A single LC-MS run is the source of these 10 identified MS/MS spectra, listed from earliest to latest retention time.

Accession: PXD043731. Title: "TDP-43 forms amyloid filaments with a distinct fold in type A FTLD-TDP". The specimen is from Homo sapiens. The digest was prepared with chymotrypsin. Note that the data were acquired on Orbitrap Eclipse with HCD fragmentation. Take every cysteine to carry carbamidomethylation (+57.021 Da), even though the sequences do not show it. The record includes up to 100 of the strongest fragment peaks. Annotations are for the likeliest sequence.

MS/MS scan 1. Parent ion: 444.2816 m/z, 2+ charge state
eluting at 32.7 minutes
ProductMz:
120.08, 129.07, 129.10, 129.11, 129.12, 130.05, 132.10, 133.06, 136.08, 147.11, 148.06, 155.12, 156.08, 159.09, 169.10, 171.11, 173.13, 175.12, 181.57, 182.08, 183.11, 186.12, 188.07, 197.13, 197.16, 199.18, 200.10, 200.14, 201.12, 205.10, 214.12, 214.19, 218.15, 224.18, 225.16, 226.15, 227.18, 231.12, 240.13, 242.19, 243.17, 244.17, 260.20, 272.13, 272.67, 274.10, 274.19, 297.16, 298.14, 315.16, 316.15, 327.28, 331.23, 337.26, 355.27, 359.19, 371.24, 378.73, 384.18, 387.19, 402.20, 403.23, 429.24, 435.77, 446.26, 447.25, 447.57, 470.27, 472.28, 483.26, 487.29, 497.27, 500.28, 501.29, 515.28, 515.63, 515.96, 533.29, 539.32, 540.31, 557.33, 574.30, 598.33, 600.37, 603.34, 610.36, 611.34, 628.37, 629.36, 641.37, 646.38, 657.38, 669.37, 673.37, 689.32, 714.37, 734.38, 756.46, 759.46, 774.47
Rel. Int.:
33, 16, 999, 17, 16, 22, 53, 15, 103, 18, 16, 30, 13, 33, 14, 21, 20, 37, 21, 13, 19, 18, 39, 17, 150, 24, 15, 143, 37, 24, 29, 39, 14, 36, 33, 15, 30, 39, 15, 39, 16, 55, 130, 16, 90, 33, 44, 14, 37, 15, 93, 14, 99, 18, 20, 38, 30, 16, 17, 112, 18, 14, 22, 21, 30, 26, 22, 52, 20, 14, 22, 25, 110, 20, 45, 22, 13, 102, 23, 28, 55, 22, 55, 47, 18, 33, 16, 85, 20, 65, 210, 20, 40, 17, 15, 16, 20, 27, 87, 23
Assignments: {"132.10": "y_1 +L", "260.20": "y_2 +K", "331.23": "y_3 +A", "446.26": "y_4 +D", "533.29": "y_5 +S", "646.38": "y_6 +L", "759.46": "y_7 +I", "242.19": "b_2 +KI", "355.27": "b_3 +L", "557.33": "b_5 +SD", "628.37": "b_6 +A", "756.46": "b_7 +K", "378.73": "b_7^2+", "243.17": "y_2-NH3", "429.24": "y_4-NH3", "515.28": "y_5-H2O", "224.18": "b_2-H2O", "225.16": "b_2-NH3", "337.26": "b_3-H2O", "539.32": "b_5-H2O", "540.31": "b_5-NH3", "610.36": "b_6-H2O", "611.34": "b_6-NH3", "214.19": "a_2", "327.28": "a_3", "600.37": "a_6", "435.77": "precursor-NH3^2+", "274.10": "internal SDA", "298.14": "internal LSD-H2O", "315.16": "internal DAK", "316.15": "internal LSD", "387.19": "internal LSDA", "402.20": "internal SDAK"}
Peptide: KILSDAKL
Match confidence: confident, 99%
Elemental formula: C40H74N10O12; Precursor mass error: -0.1 ppm; Backbone bonds with an ion: 7 of 7; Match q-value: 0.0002

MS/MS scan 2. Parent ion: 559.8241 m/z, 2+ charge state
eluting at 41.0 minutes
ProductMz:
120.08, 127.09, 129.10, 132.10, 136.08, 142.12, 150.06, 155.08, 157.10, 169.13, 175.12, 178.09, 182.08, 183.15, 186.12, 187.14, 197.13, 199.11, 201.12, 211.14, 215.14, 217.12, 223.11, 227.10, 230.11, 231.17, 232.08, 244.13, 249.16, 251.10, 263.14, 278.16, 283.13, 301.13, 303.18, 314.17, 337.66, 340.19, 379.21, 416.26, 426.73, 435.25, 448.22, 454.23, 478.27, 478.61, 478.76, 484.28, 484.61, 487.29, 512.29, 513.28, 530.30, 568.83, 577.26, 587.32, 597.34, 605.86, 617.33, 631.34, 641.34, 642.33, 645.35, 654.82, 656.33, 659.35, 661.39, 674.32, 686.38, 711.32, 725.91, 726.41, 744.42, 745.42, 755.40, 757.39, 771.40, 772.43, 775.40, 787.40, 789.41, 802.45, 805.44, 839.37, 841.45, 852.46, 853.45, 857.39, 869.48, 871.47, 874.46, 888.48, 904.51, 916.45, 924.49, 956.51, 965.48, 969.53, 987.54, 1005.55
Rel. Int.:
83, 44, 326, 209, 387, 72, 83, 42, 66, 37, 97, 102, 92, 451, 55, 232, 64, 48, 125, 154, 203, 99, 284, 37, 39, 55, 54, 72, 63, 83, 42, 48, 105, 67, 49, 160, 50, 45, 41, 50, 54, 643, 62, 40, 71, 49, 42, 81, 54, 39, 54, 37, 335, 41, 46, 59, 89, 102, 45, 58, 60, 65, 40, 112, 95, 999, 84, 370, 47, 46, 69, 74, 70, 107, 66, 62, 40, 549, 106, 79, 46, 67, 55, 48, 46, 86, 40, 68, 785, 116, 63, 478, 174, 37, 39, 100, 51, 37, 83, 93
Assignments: {"132.10": "y_1 +L", "231.17": "y_2 +V", "904.51": "y_10", "1005.55": "y_11 +T", "215.14": "b_2 +IT", "487.29": "b_5 +SGK", "645.35": "b_7 +GT", "744.42": "b_8 +V", "888.48": "b_10 +SG", "987.54": "b_11 +V", "197.13": "b_2-H2O", "314.17": "b_7-H2O^2+", "726.41": "b_8-H2O", "969.53": "b_11-H2O", "187.14": "a_2"}
Peptide: ITSGKGTVSGVL
Match confidence: confident, 99%
Elemental formula: C48H87N13O17; Precursor mass error: -0.6 ppm; Backbone bonds with an ion: 7 of 11; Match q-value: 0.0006

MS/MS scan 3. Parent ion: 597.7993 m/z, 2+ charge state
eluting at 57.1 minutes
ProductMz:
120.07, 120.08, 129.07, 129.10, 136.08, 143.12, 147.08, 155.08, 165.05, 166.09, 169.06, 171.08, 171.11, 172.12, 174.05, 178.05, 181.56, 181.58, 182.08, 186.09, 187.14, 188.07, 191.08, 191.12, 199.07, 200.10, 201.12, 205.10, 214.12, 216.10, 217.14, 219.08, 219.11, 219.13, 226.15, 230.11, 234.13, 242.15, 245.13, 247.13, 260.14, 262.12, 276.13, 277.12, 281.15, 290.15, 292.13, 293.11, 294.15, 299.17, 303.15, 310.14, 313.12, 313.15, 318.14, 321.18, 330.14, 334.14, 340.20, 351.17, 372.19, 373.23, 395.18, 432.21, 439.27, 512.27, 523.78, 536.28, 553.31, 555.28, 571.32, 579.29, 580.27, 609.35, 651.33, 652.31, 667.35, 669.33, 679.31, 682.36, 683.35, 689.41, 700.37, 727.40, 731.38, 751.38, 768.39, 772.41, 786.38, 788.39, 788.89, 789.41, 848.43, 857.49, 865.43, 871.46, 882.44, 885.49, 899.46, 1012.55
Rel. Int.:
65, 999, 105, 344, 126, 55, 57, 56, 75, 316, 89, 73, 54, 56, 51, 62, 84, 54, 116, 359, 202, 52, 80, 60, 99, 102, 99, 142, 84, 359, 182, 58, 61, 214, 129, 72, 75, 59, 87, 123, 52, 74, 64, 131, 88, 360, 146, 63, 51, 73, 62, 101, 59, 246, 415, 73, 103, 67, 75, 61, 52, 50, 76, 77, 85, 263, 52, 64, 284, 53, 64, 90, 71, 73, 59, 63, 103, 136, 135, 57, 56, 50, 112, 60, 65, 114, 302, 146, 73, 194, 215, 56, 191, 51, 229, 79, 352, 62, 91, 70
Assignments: {"166.09": "y_1 +F", "313.15": "y_2 +F", "216.10": "b_2 +TN", "330.14": "b_3 +N", "555.28": "b_5 +PK", "669.33": "b_6 +N", "768.39": "b_7 +V", "882.44": "b_8 +N", "848.43": "y_7-NH3", "199.07": "b_2-NH3", "313.12": "b_3-NH3", "651.33": "b_6-H2O", "652.31": "b_6-NH3", "751.38": "b_7-NH3", "340.20": "internal NPK", "439.27": "internal PKNV", "553.31": "internal PKNVN", "700.37": "internal PKNVNF", "120.08": "F immonium"}
Peptide: TNNPKNVNFF
Match confidence: confident, 99%
Elemental formula: C54H79N15O16; Precursor mass error: +0.9 ppm; Backbone bonds with an ion: 7 of 9; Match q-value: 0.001

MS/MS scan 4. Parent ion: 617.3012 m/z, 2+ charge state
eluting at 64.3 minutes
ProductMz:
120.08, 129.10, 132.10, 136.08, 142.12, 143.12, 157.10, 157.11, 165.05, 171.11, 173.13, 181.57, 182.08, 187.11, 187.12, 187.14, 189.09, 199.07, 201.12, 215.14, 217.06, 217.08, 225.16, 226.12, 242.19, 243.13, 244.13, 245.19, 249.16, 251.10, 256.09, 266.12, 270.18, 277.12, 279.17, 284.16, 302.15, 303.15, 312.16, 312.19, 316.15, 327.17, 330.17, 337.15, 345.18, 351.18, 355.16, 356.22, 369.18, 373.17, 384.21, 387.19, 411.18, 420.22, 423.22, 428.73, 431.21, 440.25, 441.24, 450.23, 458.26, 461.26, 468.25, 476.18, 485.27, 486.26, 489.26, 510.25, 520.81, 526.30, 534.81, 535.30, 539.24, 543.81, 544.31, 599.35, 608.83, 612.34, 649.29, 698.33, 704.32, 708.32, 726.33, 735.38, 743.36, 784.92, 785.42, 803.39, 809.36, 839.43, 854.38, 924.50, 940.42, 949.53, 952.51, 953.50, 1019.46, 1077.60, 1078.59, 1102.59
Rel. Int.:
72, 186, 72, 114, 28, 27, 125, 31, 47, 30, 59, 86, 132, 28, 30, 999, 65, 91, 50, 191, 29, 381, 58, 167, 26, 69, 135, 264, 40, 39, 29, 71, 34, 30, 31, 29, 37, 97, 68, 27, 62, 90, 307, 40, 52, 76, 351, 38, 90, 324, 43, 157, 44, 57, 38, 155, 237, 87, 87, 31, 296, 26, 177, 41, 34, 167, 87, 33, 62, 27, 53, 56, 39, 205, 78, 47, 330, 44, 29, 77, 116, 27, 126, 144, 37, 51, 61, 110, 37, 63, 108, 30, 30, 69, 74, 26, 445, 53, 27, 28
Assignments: {"704.32": "y_5", "1019.46": "y_8 +SEV", "215.14": "b_2 +TI", "803.39": "b_7", "277.12": "y_2-NH3", "284.16": "b_3-H2O", "187.14": "a_2", "312.16": "internal ISE-H2O", "316.15": "internal SEV", "330.17": "internal ISE", "411.18": "internal CLH", "476.18": "internal SEVC", "539.24": "internal CLHQ", "120.08": "F immonium"}
Peptide: TISEVCLHQF
Match confidence: probable, 90%
Elemental formula: C54H84N14O17S; Precursor mass error: +1.5 ppm; Backbone bonds with an ion: 3 of 9; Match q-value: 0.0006

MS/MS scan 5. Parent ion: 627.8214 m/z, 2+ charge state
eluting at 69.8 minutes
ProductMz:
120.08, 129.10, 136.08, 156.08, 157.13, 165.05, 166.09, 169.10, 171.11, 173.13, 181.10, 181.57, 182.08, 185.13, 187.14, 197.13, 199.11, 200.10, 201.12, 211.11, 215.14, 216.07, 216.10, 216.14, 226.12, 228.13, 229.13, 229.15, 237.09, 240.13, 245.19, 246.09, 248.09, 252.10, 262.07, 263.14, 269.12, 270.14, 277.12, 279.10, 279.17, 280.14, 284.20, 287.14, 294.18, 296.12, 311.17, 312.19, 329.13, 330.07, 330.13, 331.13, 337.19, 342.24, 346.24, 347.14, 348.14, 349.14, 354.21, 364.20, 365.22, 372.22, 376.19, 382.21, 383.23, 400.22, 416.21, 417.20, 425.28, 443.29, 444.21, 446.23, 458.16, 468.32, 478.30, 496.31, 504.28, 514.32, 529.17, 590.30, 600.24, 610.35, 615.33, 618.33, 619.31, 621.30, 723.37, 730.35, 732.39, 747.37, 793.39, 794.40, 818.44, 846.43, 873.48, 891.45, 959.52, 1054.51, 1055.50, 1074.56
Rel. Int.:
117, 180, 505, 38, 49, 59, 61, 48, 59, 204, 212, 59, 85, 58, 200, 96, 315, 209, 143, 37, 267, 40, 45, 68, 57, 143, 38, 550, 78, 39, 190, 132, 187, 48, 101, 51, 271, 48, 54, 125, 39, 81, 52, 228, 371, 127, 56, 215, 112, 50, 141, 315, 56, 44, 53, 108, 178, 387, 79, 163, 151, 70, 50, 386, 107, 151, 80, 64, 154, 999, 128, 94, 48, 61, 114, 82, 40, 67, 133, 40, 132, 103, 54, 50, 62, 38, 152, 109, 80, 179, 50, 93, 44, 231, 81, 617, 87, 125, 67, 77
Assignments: {"182.08": "y_1 +Y", "296.12": "y_2 +N", "228.13": "b_2 +VQ", "618.33": "b_5 +DKF", "747.37": "b_6 +E", "846.43": "b_7 +V", "959.52": "b_8 +L", "279.10": "y_2-NH3", "211.11": "b_2-NH3", "818.44": "a_7", "619.31": "precursor-NH3^2+", "120.08": "F immonium", "136.08": "Y immonium"}
Peptide: VQDKFEVLNY
Match confidence: probable, 90%
Elemental formula: C58H87N13O18; Precursor mass error: -0.8 ppm; Backbone bonds with an ion: 6 of 9; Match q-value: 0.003

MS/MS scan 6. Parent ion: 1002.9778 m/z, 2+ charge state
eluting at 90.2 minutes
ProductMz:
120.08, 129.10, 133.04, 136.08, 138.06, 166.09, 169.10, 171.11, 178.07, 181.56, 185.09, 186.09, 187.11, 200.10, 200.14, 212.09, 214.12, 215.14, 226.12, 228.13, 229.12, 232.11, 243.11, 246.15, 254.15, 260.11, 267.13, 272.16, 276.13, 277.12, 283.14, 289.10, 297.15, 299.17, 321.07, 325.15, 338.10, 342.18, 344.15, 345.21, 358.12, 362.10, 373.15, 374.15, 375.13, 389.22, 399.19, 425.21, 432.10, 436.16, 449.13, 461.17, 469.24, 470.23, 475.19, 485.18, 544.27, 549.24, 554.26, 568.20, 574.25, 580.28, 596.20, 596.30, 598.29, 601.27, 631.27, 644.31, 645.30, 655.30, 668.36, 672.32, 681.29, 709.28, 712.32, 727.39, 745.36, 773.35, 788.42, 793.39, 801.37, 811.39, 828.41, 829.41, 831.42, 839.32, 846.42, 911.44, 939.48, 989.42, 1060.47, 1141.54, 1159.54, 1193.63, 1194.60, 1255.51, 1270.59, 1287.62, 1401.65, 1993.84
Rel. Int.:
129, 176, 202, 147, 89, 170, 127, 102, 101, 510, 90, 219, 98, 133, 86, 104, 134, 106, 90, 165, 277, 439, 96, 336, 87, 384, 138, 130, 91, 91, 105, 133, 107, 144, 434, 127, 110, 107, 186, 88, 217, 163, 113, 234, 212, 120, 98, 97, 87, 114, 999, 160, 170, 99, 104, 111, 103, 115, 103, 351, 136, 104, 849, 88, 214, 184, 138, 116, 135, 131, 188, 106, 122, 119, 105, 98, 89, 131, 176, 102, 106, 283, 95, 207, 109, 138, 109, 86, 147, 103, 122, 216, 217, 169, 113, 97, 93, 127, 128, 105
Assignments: {"246.15": "y_2 +NL", "345.21": "y_3 +V", "846.42": "y_8", "829.41": "b_10", "989.42": "b_11 +C", "1060.47": "b_12 +A", "1159.54": "b_13 +V", "1287.62": "b_14 +Q", "1401.65": "b_16 +GG", "228.13": "y_2-H2O", "229.12": "y_2-NH3", "644.31": "y_6-NH3", "469.24": "b_6-H2O", "598.29": "b_7-H2O", "655.30": "b_8-H2O", "712.32": "b_9-H2O", "811.39": "b_10-H2O", "1141.54": "b_13-H2O", "1270.59": "b_14-NH3", "133.04": "C(cam) immonium"}
Peptide: GTGTGLEGGVCAVQGGVCVNL
Match confidence: probable, 90%
Elemental formula: C81H137N25O30S2; Precursor mass error: +0.3 ppm; Backbone bonds with an ion: 8 of 20; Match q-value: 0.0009

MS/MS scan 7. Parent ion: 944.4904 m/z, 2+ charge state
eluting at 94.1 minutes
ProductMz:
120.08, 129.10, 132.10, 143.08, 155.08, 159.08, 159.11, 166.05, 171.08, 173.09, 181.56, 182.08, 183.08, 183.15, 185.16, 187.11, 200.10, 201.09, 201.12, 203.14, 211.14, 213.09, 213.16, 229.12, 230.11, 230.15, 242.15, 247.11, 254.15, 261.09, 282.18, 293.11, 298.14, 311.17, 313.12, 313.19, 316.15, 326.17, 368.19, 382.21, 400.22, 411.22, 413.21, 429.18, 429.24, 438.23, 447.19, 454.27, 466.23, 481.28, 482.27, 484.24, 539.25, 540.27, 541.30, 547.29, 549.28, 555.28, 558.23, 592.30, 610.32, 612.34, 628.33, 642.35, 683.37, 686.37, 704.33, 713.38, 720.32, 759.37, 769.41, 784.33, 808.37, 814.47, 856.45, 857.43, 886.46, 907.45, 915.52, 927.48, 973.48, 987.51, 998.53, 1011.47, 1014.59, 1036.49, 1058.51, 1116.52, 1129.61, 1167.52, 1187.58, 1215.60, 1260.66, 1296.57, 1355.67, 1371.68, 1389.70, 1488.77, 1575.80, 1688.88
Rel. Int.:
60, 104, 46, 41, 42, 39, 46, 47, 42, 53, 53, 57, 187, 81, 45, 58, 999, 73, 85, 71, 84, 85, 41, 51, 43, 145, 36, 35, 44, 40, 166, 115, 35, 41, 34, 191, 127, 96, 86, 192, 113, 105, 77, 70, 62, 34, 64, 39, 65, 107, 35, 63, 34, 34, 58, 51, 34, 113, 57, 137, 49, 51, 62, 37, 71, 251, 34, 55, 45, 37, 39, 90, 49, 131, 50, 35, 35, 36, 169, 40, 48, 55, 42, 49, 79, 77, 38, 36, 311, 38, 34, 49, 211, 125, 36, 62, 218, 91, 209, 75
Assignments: {"132.10": "y_1 +L", "203.14": "y_2 +A", "686.37": "y_7", "814.47": "y_8 +K", "915.52": "y_9 +T", "1014.59": "y_10 +V", "1129.61": "y_11 +D", "1260.66": "y_12 +M", "1389.70": "y_13 +E", "1488.77": "y_14 +V", "1575.80": "y_15 +S", "1688.88": "y_16 +I", "200.10": "b_2 +AQ", "313.19": "b_3 +I", "400.22": "b_4 +S", "628.33": "b_6 +VE", "759.37": "b_7 +M", "973.48": "b_9 +DV", "1371.68": "y_13-H2O", "183.08": "b_2-NH3", "382.21": "b_4-H2O", "481.28": "b_5-H2O", "482.27": "b_5-NH3", "610.32": "b_6-H2O", "143.08": "internal AA", "159.08": "internal SA", "159.11": "internal SV-CO", "187.11": "internal SV", "201.12": "internal IS", "213.09": "internal PD", "229.12": "internal VE", "230.11": "internal SAA", "230.15": "internal TK", "242.15": "internal QI", "261.09": "internal EM", "298.14": "internal SVE-H2O", "316.15": "internal SVE", "326.17": "internal PDL", "413.21": "internal PDLS", "429.24": "internal ISVE", "447.19": "internal SVEM", "454.27": "internal KPDL", "484.24": "internal PDLSA", "555.28": "internal PDLSAA"}
Peptide: AQISVEMDVTKPDLSAAL
Match confidence: confident, 99%
Elemental formula: C81H138N20O29S; Precursor mass error: +0.2 ppm; Backbone bonds with an ion: 12 of 17; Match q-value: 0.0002

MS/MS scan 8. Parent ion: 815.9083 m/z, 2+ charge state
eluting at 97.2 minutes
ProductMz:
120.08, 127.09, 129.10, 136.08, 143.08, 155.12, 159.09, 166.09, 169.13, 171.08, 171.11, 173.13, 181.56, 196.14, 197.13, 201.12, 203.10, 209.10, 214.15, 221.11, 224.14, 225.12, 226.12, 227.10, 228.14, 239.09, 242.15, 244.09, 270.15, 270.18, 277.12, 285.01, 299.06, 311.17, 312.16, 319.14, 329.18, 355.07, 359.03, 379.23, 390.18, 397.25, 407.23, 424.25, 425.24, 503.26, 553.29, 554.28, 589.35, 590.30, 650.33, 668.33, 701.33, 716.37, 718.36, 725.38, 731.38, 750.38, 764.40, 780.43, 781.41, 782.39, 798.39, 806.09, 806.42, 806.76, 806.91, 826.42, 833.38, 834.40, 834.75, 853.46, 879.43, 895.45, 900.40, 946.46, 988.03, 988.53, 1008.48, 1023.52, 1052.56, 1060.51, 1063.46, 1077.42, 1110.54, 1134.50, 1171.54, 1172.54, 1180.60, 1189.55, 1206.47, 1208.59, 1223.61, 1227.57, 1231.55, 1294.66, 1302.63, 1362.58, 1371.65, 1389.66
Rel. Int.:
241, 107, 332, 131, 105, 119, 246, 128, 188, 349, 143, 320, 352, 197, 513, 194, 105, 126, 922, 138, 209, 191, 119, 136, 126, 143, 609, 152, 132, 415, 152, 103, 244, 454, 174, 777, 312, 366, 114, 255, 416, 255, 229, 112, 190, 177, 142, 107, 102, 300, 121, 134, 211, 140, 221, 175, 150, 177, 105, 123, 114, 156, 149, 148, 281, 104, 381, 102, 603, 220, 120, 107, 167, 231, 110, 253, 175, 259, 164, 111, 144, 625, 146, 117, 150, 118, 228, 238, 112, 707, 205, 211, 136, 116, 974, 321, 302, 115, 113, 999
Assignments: {"319.14": "y_2 +HY", "390.18": "y_3 +A", "503.26": "y_4 +L", "590.30": "y_5 +S", "718.36": "y_6 +Q", "833.38": "y_7 +D", "946.46": "y_8 +L", "1060.51": "y_9 +N", "1189.55": "y_10 +E", "1302.63": "y_11 +I", "1389.66": "y_12 +S", "242.15": "b_2 +QL", "329.18": "b_3 +S", "725.38": "b_13^2+", "701.33": "y_6-NH3", "1171.54": "y_10-H2O", "1172.54": "y_10-NH3", "1371.65": "y_12-H2O", "224.14": "b_2-H2O", "225.12": "b_2-NH3", "311.17": "b_3-H2O", "312.16": "b_3-NH3", "424.25": "b_4-H2O", "425.24": "b_4-NH3", "553.29": "b_5-H2O", "554.28": "b_5-NH3", "668.33": "b_6-NH3", "780.43": "b_7-H2O", "781.41": "b_7-NH3", "895.45": "b_8-H2O", "1023.52": "b_9-H2O", "1110.54": "b_10-H2O", "1294.66": "b_12-H2O", "716.37": "b_13-H2O^2+", "214.15": "a_2", "806.91": "precursor-H2O^2+", "173.13": "internal LS-CO", "201.12": "internal LS", "209.10": "internal AH", "228.14": "internal NL", "244.09": "internal EN", "136.08": "Y immonium"}
Peptide: QLSIENLDQSLAHY
Match confidence: confident, 99%
Elemental formula: C71H111N19O25; Precursor mass error: +1.3 ppm; Backbone bonds with an ion: 12 of 13; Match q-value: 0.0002

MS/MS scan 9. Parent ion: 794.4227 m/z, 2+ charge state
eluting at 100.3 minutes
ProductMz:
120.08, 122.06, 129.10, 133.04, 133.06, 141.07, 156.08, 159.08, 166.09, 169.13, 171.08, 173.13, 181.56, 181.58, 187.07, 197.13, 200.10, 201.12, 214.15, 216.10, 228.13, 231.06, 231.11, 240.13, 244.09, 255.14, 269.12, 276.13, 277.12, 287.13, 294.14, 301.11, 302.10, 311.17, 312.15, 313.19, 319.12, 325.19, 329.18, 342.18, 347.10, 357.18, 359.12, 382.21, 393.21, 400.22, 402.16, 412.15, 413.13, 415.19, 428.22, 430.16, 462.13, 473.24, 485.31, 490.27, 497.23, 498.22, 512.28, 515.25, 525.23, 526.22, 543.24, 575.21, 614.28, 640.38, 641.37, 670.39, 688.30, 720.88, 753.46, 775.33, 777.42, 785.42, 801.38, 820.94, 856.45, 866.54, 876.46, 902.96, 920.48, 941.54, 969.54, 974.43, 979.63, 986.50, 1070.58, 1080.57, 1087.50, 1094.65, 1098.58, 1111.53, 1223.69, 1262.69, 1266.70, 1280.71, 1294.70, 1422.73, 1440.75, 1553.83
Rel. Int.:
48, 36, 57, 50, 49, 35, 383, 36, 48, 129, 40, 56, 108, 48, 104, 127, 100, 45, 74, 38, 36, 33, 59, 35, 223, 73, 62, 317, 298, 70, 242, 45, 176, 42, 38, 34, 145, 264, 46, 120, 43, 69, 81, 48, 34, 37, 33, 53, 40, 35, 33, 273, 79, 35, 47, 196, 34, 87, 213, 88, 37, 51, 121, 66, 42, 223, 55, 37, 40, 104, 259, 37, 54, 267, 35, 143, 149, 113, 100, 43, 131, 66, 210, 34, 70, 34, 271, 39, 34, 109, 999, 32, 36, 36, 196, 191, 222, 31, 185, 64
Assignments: {"166.09": "y_1 +F", "294.14": "y_2 +Q", "393.21": "y_3 +V", "490.27": "y_4 +P", "670.39": "b_6", "785.42": "b_7 +D", "856.45": "b_8 +A", "969.54": "b_9 +L", "1098.58": "b_10 +E", "1294.70": "b_12 +PV", "276.13": "y_2-H2O", "277.12": "y_2-NH3", "473.24": "y_4-NH3", "269.12": "b_2-NH3", "382.21": "b_3-NH3", "1080.57": "b_10-H2O", "941.54": "a_9", "1070.58": "a_10", "1266.70": "a_12", "325.19": "internal PVQ", "357.18": "internal VADA", "120.08": "F immonium"}
Peptide: ERLTVADALEPVQF
Match confidence: confident, 99%
Elemental formula: C71H114N18O23; Precursor mass error: +0.3 ppm; Backbone bonds with an ion: 8 of 13; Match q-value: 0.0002

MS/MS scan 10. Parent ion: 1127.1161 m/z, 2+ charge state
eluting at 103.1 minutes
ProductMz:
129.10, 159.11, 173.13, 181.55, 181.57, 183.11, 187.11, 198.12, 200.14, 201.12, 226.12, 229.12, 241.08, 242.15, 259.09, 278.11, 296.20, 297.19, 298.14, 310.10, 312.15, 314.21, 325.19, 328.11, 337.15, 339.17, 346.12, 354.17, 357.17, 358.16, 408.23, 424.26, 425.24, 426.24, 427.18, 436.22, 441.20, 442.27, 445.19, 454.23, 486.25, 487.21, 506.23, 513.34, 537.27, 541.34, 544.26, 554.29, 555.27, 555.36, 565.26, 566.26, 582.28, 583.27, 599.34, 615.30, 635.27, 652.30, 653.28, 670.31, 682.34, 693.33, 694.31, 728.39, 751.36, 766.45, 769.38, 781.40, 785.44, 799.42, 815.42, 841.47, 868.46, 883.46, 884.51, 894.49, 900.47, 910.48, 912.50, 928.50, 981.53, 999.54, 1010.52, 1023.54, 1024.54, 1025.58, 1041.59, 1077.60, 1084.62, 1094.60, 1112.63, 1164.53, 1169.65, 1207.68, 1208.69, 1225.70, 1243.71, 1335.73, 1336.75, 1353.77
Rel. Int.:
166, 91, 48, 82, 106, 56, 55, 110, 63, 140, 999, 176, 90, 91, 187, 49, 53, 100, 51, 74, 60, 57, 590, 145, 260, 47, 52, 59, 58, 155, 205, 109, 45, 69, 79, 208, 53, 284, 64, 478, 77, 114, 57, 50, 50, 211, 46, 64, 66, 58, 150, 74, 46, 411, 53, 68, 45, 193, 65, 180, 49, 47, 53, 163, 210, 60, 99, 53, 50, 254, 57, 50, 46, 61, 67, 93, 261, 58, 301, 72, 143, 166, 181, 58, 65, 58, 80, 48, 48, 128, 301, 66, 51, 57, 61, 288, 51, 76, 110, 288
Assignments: {"900.47": "y_8", "442.27": "b_4", "541.34": "b_5 +V", "799.42": "b_7 +EE", "912.50": "b_8 +I", "999.54": "b_9 +S", "1112.63": "b_10 +L", "1225.70": "b_11 +L", "1353.77": "b_12 +Q", "1010.52": "y_9-H2O", "296.20": "b_3-NH3", "424.26": "b_4-H2O", "425.24": "b_4-NH3", "894.49": "b_8-H2O", "981.53": "b_9-H2O", "1336.75": "b_12-NH3", "513.34": "a_5", "884.51": "a_8", "314.21": "internal ISL", "325.19": "internal PQV", "328.11": "internal EES-H2O", "346.12": "internal EES", "358.16": "internal EVE", "445.19": "internal VEES", "454.23": "internal PQVE", "487.21": "internal EVEE", "583.27": "internal PQVEE", "670.31": "internal PQVEES"}
Peptide: ALKEVEEISLLQPQVEESVL
Match confidence: probable, 90%
Elemental formula: C100H169N23O35; Precursor mass error: +1.1 ppm; Backbone bonds with an ion: 8 of 19; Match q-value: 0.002